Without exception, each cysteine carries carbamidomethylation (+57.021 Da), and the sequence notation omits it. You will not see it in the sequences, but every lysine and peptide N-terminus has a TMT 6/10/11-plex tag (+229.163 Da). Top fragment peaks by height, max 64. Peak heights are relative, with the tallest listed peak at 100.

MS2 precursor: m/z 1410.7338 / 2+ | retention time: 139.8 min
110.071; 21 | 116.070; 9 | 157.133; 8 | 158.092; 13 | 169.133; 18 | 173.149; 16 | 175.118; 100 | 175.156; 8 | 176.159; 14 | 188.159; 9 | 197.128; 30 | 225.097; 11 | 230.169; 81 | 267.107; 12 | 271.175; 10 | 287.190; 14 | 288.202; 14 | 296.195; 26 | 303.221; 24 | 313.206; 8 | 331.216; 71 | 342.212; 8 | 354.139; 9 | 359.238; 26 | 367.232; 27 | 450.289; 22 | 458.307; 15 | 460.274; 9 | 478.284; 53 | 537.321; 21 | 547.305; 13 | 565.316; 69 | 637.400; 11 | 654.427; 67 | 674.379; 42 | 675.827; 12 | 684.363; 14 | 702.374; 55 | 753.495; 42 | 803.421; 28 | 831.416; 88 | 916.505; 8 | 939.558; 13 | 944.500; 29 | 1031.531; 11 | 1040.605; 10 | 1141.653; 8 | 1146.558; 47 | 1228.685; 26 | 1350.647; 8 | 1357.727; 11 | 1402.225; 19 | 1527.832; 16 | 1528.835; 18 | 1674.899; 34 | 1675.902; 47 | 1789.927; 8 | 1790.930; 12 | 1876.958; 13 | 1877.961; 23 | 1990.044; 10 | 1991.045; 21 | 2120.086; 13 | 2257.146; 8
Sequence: TFSHELSDFGLESTTGEVPVVAIR - high
PTMs: only the fixed ones
Chemical formula: C123[13C]4H199N30[15N]O41
Calculated mass: 2819.4544 Da
Matched intensity: 92%
Source protein: Protein disulfide-isomerase A3 (Pdia3, P27773)
Residues: 306-329
Taxon: Mus musculus
Measured neutral mass: 2819.453 Da
Order not fixed by the main ion series: G16-E17, P19-V20
Fragment ions:
175.118 y1
831.416 b5
230.169 cleaved tag
331.216 b1
565.316 b3
654.427 y6
702.374 b4
478.284 b2
1146.558 b8
1675.902 y16 isotope
674.379 a4
753.495 y7
1674.899 y16
197.128 VP internal
944.500 b6
803.421 a5
367.232 PVVA internal
359.238 y3
296.195 VPV internal
1228.685 y12
303.221 a1
1877.961 y18 isotope
450.289 a2
1991.045 y19 isotope
537.321 a3
110.071 immonium H
1402.225 precursor-NH3^2
169.133 VP-CO internal
1528.835 y15 isotope
1527.832 y15
458.307 y4
684.363 b4-H2O
288.202 y2
1876.958 y18
939.558 y9
158.092 y1-NH3
547.305 b3-H2O
267.107 HE internal
1790.930 y17 isotope
225.097 SH internal
1031.531 b7
1357.727 y13
637.400 y6-NH3
1040.605 y10
271.175 y2-NH3
1990.044 y19
354.139 SHE internal
460.274 b2-H2O
1141.653 y11
1350.647 b10
916.505 a6
342.212 y3-NH3
1789.927 y17

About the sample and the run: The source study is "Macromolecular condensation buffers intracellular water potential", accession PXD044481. Organism(s): Mus musculus. Lysis in urea, Lys-C/trypsin digestion, TMT10plex labelling, pooled, basic pH reverse-phase fractionation into 18 fractions, nanoLC-MS/MS on Q Exactive Plus, data-dependent acquisition. Protease used: trypsin. Peptides were fragmented with HCD.